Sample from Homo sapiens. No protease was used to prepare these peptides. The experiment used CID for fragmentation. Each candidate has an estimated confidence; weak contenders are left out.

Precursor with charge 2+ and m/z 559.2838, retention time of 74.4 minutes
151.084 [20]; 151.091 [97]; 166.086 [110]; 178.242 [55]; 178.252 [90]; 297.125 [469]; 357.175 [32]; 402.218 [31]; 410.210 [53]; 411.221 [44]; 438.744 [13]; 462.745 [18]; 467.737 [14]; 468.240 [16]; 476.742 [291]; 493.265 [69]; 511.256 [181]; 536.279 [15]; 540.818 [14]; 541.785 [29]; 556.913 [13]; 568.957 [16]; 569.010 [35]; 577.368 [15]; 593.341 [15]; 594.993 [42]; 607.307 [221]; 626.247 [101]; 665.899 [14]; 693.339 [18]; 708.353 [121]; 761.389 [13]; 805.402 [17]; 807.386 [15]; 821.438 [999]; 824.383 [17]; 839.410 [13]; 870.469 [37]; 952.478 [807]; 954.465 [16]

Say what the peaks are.
- 821.438: b7
- 952.478: b8
- 297.125: y2
- 476.742: b8^2
- 607.307: b5
- 511.256: y4
- 708.353: b6
- 166.086: y1
- 410.210: y3
- 411.221: b7^2
- 402.218: b7-H2O^2
- 468.240: b8-H2O^2 M+1
- 467.737: b8-H2O^2

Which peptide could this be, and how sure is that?
KYSDITIMF [0.99]

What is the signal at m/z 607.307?
Peak at m/z 607.307, assigned b5: the first 5 residues (KYSDI), charge 1+.

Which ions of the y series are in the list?
y1, y2, y3 and y4.